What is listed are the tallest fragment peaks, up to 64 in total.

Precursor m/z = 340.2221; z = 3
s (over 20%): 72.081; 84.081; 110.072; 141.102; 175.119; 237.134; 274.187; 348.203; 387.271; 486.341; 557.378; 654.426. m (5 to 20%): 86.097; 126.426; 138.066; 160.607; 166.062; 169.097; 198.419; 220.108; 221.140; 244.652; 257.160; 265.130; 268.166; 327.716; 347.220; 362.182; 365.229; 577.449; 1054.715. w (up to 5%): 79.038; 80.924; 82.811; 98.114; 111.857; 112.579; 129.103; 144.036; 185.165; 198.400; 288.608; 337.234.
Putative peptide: KVHPAVIVR
ID confidence: 0.99
Competing matches: -
Mods: none | Monoisotopic mass: 1017.6447 Da | Intensity explained: 83% | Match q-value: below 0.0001 | Measured neutral mass: 1017.644 Da
Labelled peaks:
m/z 175.119: y1
m/z 274.187: y2
m/z 387.271: y3
m/z 486.341: y4
m/z 557.378: y5
m/z 654.426: y6
m/z 327.716: y6^2+
m/z 365.229: b3
m/z 257.160: y2-17
m/z 347.220: b3-18
m/z 348.203: b3-17
m/z 337.234: a3
m/z 141.102: PA-28 internal
m/z 169.097: PA internal
m/z 237.134: VH internal
m/z 268.166: PAV internal
m/z 72.081: V immonium
m/z 84.081: K-17 immonium
m/z 86.097: L/I immonium
m/z 110.072: H immonium

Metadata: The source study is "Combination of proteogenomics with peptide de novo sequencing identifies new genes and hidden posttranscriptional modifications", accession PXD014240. Sample: Sordaria macrospora. Conditions of this sample: strain: R19027 (wild type); genotype: wild type; genome: PRJNA391581; material: mycelium; time: 7 days; medium: BMM liquid medium; method: trypsin digestion, pH 8. enzyme=trypsin.